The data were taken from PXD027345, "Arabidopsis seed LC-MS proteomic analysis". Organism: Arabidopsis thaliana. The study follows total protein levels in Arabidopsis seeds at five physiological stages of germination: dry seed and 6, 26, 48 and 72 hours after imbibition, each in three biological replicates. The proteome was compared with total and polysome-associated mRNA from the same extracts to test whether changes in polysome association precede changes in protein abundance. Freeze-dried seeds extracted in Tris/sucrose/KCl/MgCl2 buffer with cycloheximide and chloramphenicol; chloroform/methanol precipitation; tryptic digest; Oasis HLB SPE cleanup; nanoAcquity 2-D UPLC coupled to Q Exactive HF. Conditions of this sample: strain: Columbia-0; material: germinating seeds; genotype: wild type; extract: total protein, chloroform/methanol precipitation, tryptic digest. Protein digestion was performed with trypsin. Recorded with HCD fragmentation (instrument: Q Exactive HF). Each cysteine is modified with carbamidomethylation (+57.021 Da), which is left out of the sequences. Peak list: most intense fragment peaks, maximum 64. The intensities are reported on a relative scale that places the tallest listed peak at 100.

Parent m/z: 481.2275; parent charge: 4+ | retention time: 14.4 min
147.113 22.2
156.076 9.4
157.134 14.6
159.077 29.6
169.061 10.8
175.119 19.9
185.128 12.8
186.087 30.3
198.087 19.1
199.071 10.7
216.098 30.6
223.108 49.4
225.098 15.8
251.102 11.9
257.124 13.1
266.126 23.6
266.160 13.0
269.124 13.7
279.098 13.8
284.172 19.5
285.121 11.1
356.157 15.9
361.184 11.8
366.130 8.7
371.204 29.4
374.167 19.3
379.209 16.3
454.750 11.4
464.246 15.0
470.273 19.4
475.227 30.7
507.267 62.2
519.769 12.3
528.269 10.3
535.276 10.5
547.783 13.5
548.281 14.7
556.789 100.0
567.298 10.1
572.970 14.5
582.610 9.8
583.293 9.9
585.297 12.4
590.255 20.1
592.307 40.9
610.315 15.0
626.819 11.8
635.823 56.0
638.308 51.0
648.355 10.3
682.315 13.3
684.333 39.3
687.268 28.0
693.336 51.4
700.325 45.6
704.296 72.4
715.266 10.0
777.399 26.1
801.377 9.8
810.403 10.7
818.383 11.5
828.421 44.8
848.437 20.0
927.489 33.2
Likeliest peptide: ASQSYDSAGQVKDDVSHK - near certain
Mods: none
Formula: C79H124N24O32
Monoisotopic mass: 1920.8813 Da
Cleavages seen: 15 of 17
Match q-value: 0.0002
Assignments:
y10++: 556.789
y12++: 635.823
y13++: 693.336
int(SY-CO): 223.108
y6+: 700.325
y7+: 828.421
y11++: 592.307
y13-H2O++: 684.333
y8+: 927.489
int(SQ): 216.098
int(GQ): 186.087
b2+: 159.077
y3+: 371.204
y1+: 147.113
y2+: 284.172
y4+: 470.273
b4+: 374.167
int(SQ-H2O): 198.087
b4-H2O+: 356.157
int(SH): 225.098
y8++: 464.246
y10-NH3++: 548.281
int(YD): 279.098
b3-H2O+: 269.124
y10-H2O++: 547.783
y6-H2O+: 682.315
int(AGQ): 257.124
y2-H2O+: 266.160
y5+: 585.297
y9-NH3++: 519.769
int(SY): 251.102
y12-H2O++: 626.819
y15++: 818.383
y7-H2O+: 810.403
int(SYD): 366.130